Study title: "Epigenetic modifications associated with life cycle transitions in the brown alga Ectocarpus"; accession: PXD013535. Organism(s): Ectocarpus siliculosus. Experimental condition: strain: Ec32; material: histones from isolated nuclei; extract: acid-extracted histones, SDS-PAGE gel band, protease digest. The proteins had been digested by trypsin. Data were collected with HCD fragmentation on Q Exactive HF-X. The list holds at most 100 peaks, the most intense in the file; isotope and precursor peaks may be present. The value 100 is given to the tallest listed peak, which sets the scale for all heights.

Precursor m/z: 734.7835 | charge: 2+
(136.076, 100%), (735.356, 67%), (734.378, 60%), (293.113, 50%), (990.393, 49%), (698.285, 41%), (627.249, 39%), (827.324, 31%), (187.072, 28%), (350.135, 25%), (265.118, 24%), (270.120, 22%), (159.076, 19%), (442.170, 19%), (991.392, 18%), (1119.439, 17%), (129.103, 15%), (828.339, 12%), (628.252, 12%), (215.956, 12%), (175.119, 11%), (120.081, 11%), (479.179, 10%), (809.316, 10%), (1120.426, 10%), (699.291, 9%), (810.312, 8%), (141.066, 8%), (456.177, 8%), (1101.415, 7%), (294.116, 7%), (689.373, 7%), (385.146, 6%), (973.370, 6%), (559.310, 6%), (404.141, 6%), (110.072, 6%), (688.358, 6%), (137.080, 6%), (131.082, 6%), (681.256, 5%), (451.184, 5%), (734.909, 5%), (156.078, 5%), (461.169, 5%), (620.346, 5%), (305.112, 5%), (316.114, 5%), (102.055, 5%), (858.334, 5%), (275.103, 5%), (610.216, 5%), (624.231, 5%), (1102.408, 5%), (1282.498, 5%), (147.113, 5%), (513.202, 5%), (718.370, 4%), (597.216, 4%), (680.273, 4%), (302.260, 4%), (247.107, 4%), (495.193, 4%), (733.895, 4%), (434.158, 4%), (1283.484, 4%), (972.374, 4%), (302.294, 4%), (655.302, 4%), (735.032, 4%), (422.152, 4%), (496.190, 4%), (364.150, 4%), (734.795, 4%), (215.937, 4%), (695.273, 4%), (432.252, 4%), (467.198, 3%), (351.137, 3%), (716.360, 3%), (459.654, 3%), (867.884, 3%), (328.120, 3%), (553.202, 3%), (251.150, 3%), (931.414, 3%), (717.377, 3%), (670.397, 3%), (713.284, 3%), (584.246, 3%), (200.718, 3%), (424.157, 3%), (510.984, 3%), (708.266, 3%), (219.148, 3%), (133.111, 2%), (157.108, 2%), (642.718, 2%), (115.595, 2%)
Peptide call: GEYEYEAGQGDHN, probability 99%
Modifications: none; Mass error: -1.0 ppm; Intensity explained: 61%; Bonds covered: 9 of 12; Protein's organism: Ectocarpus siliculosus; Observed mass: 1467.552 Da; Order not fixed by the main ion series: G1-E2, G8-Q9, H12-N13
Fragment ions:
* 102.055 = imm E
* 110.072 = imm H
* 136.076 = imm Y
* 137.080 = imm Y 13C
* 159.076 = a2+
* 187.072 = b2+
* 265.118 = EY-CO internal
* 270.120 = y2+
* 275.103 = EY-H2O internal
* 293.113 = EY internal
* 294.116 = EY internal 13C
* 350.135 = b3+
* 351.137 = b3+ 13C
* 364.150 = YEA internal
* 385.146 = y3+
* 424.157 = y4-H2O+
* 442.170 = y4+
* 451.184 = a4+
* 456.177 = YEY internal
* 461.169 = b4-H2O+
* 479.179 = b4+
* 553.202 = y5-NH3+
* 610.216 = y6-NH3+
* 624.231 = b5-H2O+
* 627.249 = y6+
* 628.252 = y6+ 13C
* 680.273 = y7-H2O+
* 681.256 = y7-NH3+
* 698.285 = y7+
* 699.291 = y7+ 13C
* 809.316 = y8-H2O+
* 810.312 = y8-H2O+ 13C
* 827.324 = y8+
* 972.374 = y9-H2O+
* 973.370 = y9-NH3+
* 990.393 = y9+
* 991.392 = y9+ 13C
* 1101.415 = y10-H2O+
* 1119.439 = y10+
* 1282.498 = y11+